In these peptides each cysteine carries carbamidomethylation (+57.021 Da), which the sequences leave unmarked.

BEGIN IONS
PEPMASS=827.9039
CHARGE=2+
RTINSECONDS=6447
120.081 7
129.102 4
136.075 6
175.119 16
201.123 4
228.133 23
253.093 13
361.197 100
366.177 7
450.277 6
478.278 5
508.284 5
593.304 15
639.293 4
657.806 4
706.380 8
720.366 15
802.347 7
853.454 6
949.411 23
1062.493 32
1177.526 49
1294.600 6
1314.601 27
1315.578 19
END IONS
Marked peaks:
y1	175.119
y2	361.197
y4	639.293
y5	802.347
y6	949.411
y7	1062.493
y8	1177.526
y9	1314.601
y9^2	657.806
b3	228.133
b5	478.278
b6	593.304
b7	706.380
b8	853.454
b11	1294.600
a5	450.277
internal-HD	253.093
internal-LHD	366.177
Imm-F	120.081
Imm-Y	136.075
First choice: GGLLHDLFYYDWR
Match probability: 99%
Competing matches: none in contention
PTMs: none
Elemental formula: C80H107N19O20
Precursor error: -0.4 ppm
Bonds covered: 9 of 12
Protein match: HD domain-containing protein (IGS65_000170, A0AAX1K2F2)
Measured neutral mass: 1653.793 Da
Order taken from the database: G1-L3, Y10-D11

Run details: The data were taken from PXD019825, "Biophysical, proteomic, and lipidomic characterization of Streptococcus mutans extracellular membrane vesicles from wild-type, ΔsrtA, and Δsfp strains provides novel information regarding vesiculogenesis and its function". Sample from Streptococcus mutans serotype C. Recorded for this sample: material: cytoplasmic membrane; medium: Terleckyj defined medium; genotype: sfp deletion. Peptides were produced with trypsin as the protease. Spectra from Q Exactive HF.